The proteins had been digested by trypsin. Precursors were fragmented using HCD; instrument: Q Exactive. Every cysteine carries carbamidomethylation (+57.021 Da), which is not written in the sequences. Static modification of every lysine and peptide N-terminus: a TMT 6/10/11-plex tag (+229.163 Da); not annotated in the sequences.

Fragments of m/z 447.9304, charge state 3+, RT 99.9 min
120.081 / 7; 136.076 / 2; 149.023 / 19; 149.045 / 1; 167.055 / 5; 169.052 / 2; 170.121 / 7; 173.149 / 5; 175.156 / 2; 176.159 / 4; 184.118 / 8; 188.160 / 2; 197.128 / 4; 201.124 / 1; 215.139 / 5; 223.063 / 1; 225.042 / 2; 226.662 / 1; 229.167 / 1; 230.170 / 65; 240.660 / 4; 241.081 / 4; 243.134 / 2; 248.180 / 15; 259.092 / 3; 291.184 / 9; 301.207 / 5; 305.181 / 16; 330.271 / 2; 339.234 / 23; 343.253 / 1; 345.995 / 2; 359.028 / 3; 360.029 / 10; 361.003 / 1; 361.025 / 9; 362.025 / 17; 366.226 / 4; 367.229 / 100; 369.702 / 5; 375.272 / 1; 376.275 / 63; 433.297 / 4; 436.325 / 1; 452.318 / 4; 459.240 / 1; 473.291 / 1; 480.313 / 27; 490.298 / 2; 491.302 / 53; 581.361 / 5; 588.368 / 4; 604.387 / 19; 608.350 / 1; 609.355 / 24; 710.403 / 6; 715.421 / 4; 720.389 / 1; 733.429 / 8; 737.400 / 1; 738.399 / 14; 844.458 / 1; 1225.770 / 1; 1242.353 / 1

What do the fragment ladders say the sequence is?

In neutral form, the 3+ precursor at m/z 447.9304 has a mass of 1340.769 Da.

y ladder as read from the C-terminus, with water plus a proton (19.018) as the base:
y1 376.275: +357.257 = K(+229.16)
y2 491.302: +115.027 = D
y3 604.387: +113.085 = L/I
y4 733.429: +129.042 = E
Spacing between the final y ion and MH+: 608.35 = a gap, not read here

The b series is read from the N-terminus and starts from a proton (1.007):
b1 367.229: +366.222 = H with the terminal +229.16
b2 480.313: +113.084 = L/I
b3 609.355: +129.042 = E
b4 738.399: +129.044 = E
From the end of the b ladder to the whole peptide (MH+, less water): 585.37 = a gap, not read here

Answer: the peptide is HLEELDK, with calculated mass 1340.771 Da. These steps cannot tell L from I.

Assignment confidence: 99%
Interpreted peaks:
184.118: b1 2+
215.139: internal-LE-CO
230.170: whole tag
240.660: b2 2+
241.081: internal-EE-H2O
243.134: internal-LE
259.092: internal-EE
305.181: b3 2+
339.234: a1
367.229: b1
369.702: b4 2+
376.275: y1
452.318: a2
473.291: y2-H2O
480.313: b2
491.302: y2
581.361: a3
604.387: y3
609.355: b3
710.403: a4
715.421: y4-H2O
720.389: b4-H2O
733.429: y4
738.399: b4
844.458: y5-H2O